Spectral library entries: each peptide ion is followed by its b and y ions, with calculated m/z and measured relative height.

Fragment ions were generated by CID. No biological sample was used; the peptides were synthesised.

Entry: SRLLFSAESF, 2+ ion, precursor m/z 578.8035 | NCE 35
166.09 77 y1
244.14 44 b2
253.12 529 y2
309.19 1 b5(2+)
352.71 2 b6(2+)
357.22 36 b3
382.16 126 y3
388.23 18 b7(2+)
452.75 208 b8(2+)
453.20 208 y4
470.31 421 b4
496.26 609 b9(2+)
535.29 3 y9(2+)
540.23 395 y5
617.38 629 b5
687.30 300 y6
704.41 202 b6
775.45 365 b7
800.38 29 y7
904.49 999 b8
913.47 66 y8
991.52 523 b9

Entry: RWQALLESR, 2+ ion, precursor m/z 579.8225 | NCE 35
175.12 34 y1
262.15 707 y2
271.65 1 b4(2+)
309.18 1 y5(2+)
328.19 2 b5(2+)
343.19 13 b2
384.73 3 b6(2+)
391.19 13 y3
449.25 3 b7(2+)
471.25 25 b3
492.77 1 b8(2+)
501.77 5 y8(2+)
504.28 30 y4
542.28 32 b4
617.36 24 y5
655.37 86 b5
688.40 34 y6
768.45 139 b6
816.46 54 y7
897.49 999 b7
984.53 69 b8
1002.54 166 y8

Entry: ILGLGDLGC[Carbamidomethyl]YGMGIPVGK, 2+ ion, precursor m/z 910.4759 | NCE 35
284.20 22 b3
303.20 11 y3
397.28 22 b4
400.26 906 y4
454.30 13 b5
461.25 4 y9(2+)
513.34 37 y5
541.26 18 y10(2+)
569.33 58 b6
570.36 133 y6
626.31 18 y12(2+)
682.41 88 b7
701.40 58 y7
712.34 11 y14(2+)
739.43 38 b8
758.42 205 y8
768.88 54 y15(2+)
797.39 373 y16(2+)
853.93 61 y17(2+)
899.47 29 b9
921.49 88 y9
1062.53 75 b10
1081.52 117 y10
1119.55 40 b11
1138.54 503 y11
1250.59 115 b12
1251.62 223 y12
1307.61 94 b13
1366.65 73 y13
1420.70 999 b14
1423.67 205 y14
1517.75 8 b15
1536.75 6 y15
1593.78 32 y16
1616.82 115 b16
1673.84 21 b17

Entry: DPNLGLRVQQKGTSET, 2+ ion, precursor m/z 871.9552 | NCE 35
249.11 1 y2
327.13 8 b3
336.14 1 y3
433.25 1 b8(2+)
437.19 1 y4
440.21 8 b4
494.21 4 y5
497.24 3 b5
497.28 3 b9(2+)
561.31 2 b10(2+)
567.30 1 y10(2+)
610.32 5 b6
622.30 16 y6
625.35 4 b11(2+)
652.35 9 y12(2+)
653.86 5 b12(2+)
704.39 8 b13(2+)
708.89 21 y13(2+)
747.90 6 b14(2+)
750.36 16 y7
765.92 25 y14(2+)
766.42 16 b7
812.43 48 b15(2+)
814.44 999 y15(2+)
865.49 1 b8
878.42 13 y8
977.49 7 y9
993.55 19 b9
1121.61 22 b10
1133.59 8 y10
1246.68 3 y11
1249.70 20 b11
1303.70 32 y12
1306.72 2 b12
1407.77 1 b13
1416.78 7 y13
1494.80 1 b14
1530.82 1 y14
1623.84 1 b15

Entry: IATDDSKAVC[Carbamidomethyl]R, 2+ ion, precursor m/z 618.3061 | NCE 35
175.12 15 y1
185.13 30 b2
286.18 42 b3
317.18 8 y5(2+)
335.15 152 y2
360.69 71 y6(2+)
366.18 2 b7(2+)
401.20 50 b4
418.21 157 y7(2+)
434.22 161 y3
475.72 115 y8(2+)
505.26 435 y4
516.23 130 b5
526.25 999 y9(2+)
531.25 21 b10(2+)
561.76 635 y10(2+)
603.26 43 b6
633.35 146 y5
720.38 395 y6
731.36 57 b7
802.39 92 b8
835.41 239 y7
901.46 78 b9
950.44 146 y8
1051.48 223 y9
1061.49 41 b10
1122.52 24 y10

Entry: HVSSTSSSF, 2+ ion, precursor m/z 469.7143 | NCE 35
166.09 452 y1
206.10 1 b4(2+)
237.13 7 b2
253.12 247 y2
300.14 2 b6(2+)
324.17 6 b3
340.15 80 y3
343.66 7 b7(2+)
387.17 151 b8(2+)
411.20 23 b4
427.18 53 y4
512.25 60 b5
528.23 12 y5
599.28 120 b6
615.26 9 y6
686.31 324 b7
702.29 5 y7
773.34 999 b8
801.36 1 y8

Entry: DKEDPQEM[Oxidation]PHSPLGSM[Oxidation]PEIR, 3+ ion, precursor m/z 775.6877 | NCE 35
209.13 1 y3(2+)
244.13 28 b2
244.60 28 b4(2+)
288.20 68 y2
331.17 2 y5(2+)
357.16 1 b6(2+)
373.17 71 b3
403.20 2 y7(2+)
417.25 3 y3
488.20 313 b4
495.20 3 b8(2+)
508.27 52 y9(2+)
514.30 55 y4
551.78 20 y10(2+)
585.25 7 b5
612.25 78 b10(2+)
620.31 52 y11(2+)
655.77 249 b11(2+)
661.33 21 y5
668.84 113 y12(2+)
704.30 15 b12(2+)
713.31 24 b6
742.36 153 y13(2+)
748.37 311 y6
760.84 43 b13(2+)
789.35 14 b14(2+)
805.39 65 y7
806.88 46 y14(2+)
842.35 79 b7
870.91 12 y15(2+)
906.38 27 b16(2+)
918.47 21 y8
919.43 999 y16(2+)
976.95 195 y17(2+)
989.39 51 b8
1015.52 299 y9
1019.43 126 b18(2+)
1041.47 215 y18(2+)
1075.97 11 b19(2+)
1086.44 7 b9
1102.56 82 y10
1105.51 3 y19(2+)
1223.50 23 b10
1239.61 5 y11
1310.53 17 b11
1336.67 25 y12
1483.70 4 y13
1664.72 2 b15
1740.80 1 y15
1908.81 2 b17

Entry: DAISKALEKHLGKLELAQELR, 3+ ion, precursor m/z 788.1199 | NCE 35
258.14 8 b5(2+)
273.16 3 y4(2+)
288.20 137 y2
300.16 43 b3
350.21 1 b7(2+)
365.22 13 y6(2+)
387.19 44 b4
417.25 35 y3
486.28 10 y8(2+)
515.28 28 b5
545.30 109 y4
547.30 50 b10(2+)
550.33 54 y9(2+)
578.84 116 y10(2+)
586.32 83 b6
603.85 111 b11(2+)
616.34 253 y5
632.36 56 b12(2+)
635.38 172 y11(2+)
696.40 234 b13(2+)
699.40 71 b7
703.91 280 y12(2+)
729.43 325 y6
752.95 178 b14(2+)
767.96 256 y13(2+)
817.47 121 b15(2+)
828.45 181 b8
832.48 158 y14(2+)
858.47 457 y7
874.01 300 b16(2+)
889.02 227 y15(2+)
909.53 184 b17(2+)
924.54 999 y16(2+)
956.54 116 b9
971.55 521 y8
973.56 132 b18(2+)
988.59 331 y17(2+)
1032.10 808 y18(2+)
1038.08 511 b19(2+)
1088.64 90 y19(2+)
1093.60 43 b10
1094.62 143 b20(2+)
1099.65 94 y9
1124.16 2 y20(2+)
1156.67 382 y10
1206.68 58 b11
1263.71 18 b12
1269.75 132 y11
1391.80 1 b13
1406.81 61 y12
1504.88 2 b14
1534.91 11 y13
1633.93 1 b15
1663.95 2 y14
1747.01 1 b16
1777.03 2 y15

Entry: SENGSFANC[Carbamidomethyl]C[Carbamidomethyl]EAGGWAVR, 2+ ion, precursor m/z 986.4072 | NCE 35
274.19 5 y2
331.12 19 b3
345.22 205 y3
388.15 24 b4
475.18 49 b5
503.23 17 y9(2+)
531.30 154 y4
583.25 6 y10(2+)
588.33 226 y5
622.25 40 b6
640.27 78 y11(2+)
645.35 740 y6
675.79 114 y12(2+)
693.28 74 b7
716.38 509 y7
749.32 52 y13(2+)
792.84 39 y14(2+)
807.33 78 b8
821.35 274 y15(2+)
845.43 196 y8
878.37 445 y16(2+)
942.89 98 y17(2+)
967.36 208 b9
1005.46 351 y9
1127.39 31 b10
1165.49 583 y10
1256.43 117 b11
1279.53 999 y11
1327.47 128 b12
1350.57 708 y12
1384.49 48 b13
1441.51 73 b14
1497.64 388 y13
1584.67 46 y14
1627.59 153 b15
1641.69 95 y15
1698.63 54 b16
1755.73 16 y16
1797.70 171 b17

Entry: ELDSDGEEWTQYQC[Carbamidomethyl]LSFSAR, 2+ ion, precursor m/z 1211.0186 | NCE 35
358.16 11 b3
445.19 19 b4
480.26 242 y4
560.22 46 b5
567.29 613 y5
617.24 38 b6
630.30 5 y10(2+)
680.37 228 y6
746.28 102 b7
773.86 8 y12(2+)
838.38 6 y13(2+)
840.40 787 y7
875.33 205 b8
931.41 68 y15(2+)
968.46 856 y8
988.93 9 y16(2+)
1061.41 298 b9
1089.96 104 y18(2+)
1131.53 999 y9
1146.50 64 y19(2+)
1162.45 258 b10
1259.58 621 y10
1290.51 246 b11
1360.63 962 y11
1453.58 194 b12
1546.71 531 y12
1581.63 135 b13
1675.75 256 y13
1741.66 50 b14
1804.80 35 y14
1854.75 142 b15
1861.82 115 y15
1941.78 69 b16
1976.84 13 y16

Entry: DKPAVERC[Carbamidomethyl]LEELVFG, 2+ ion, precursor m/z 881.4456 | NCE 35
322.18 3 y3
341.18 1 b3
412.22 2 b4
435.26 4 y4
511.29 6 b5
535.28 2 b9(2+)
564.30 5 y5
599.80 77 b10(2+)
640.33 10 b6
664.32 45 b11(2+)
693.35 7 y6
711.36 2 y12(2+)
720.86 365 b12(2+)
759.88 12 y13(2+)
770.40 999 b13(2+)
796.43 13 b7
806.43 32 y7
823.93 42 y14(2+)
843.93 497 b14(2+)
956.46 13 b8
966.46 1 y8
1069.55 17 b9
1122.56 11 y9
1198.59 30 b10
1251.60 9 y10
1327.63 21 b11
1350.67 3 y11
1421.71 2 y12
1440.72 18 b12
1518.76 19 y13
1539.78 9 b13
1646.86 1 y14

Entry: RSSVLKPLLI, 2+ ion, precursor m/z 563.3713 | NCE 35
244.14 11 b2
245.19 87 y2
292.21 2 y5(2+)
331.17 17 b3
336.21 6 b6(2+)
358.27 7 y3
384.74 55 b7(2+)
398.29 3 y7(2+)
430.24 164 b4
441.28 358 b8(2+)
455.32 353 y4
485.32 11 y9(2+)
497.82 779 b9(2+)
543.32 740 b5
583.42 53 y5
671.42 999 b6
696.50 11 y6
768.47 5 b7
795.57 6 y7
881.56 102 b8
882.60 47 y8
969.63 20 y9
994.64 6 b9

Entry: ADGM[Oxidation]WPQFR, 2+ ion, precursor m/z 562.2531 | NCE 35
175.12 38 y1
187.07 12 b2
244.09 27 b3
274.15 4 y4(2+)
322.19 77 y2
367.19 11 y5(2+)
391.13 151 b4
440.71 33 y6(2+)
450.25 49 y3
469.22 149 y7(2+)
526.73 48 y8(2+)
547.30 999 y4
577.21 187 b5
674.26 23 b6
733.38 417 y5
802.32 51 b7
880.41 32 y6
937.43 32 y7
949.39 50 b8
1052.46 2 y8

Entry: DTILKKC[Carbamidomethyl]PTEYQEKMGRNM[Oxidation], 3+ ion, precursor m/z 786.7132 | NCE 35
247.11 9 y4(2+)
280.10 11 y2
286.18 8 b5(2+)
330.17 157 b3
350.22 1 b6(2+)
376.68 37 y6(2+)
430.24 24 b7(2+)
436.20 27 y3
441.20 16 y7(2+)
443.25 122 b4
493.22 193 y4
505.23 11 y8(2+)
529.29 21 b9(2+)
571.34 26 b5
586.76 275 y9(2+)
593.81 42 b10(2+)
624.26 315 y5
651.28 38 y10(2+)
675.34 37 b11(2+)
699.44 150 b6
701.81 75 y11(2+)
739.37 85 b12(2+)
750.33 411 y12(2+)
752.35 286 y6
803.89 107 b13(2+)
830.35 671 y13(2+)
859.47 108 b7
867.94 245 b14(2+)
881.40 211 y7
894.40 999 y14(2+)
933.46 171 b15(2+)
956.52 12 b8
958.44 608 y15(2+)
961.97 27 b16(2+)
1009.46 91 y8
1014.99 394 y16(2+)
1040.02 145 b17(2+)
1057.57 14 b9
1071.53 57 y17(2+)
1097.04 89 b18(2+)
1172.52 73 y9
1186.61 90 b10
1301.56 16 y10
1349.68 25 b11
1402.61 4 y11
1477.74 9 b12
1499.66 32 y12
1606.78 13 b13
1659.69 2 y13
1787.79 1 y14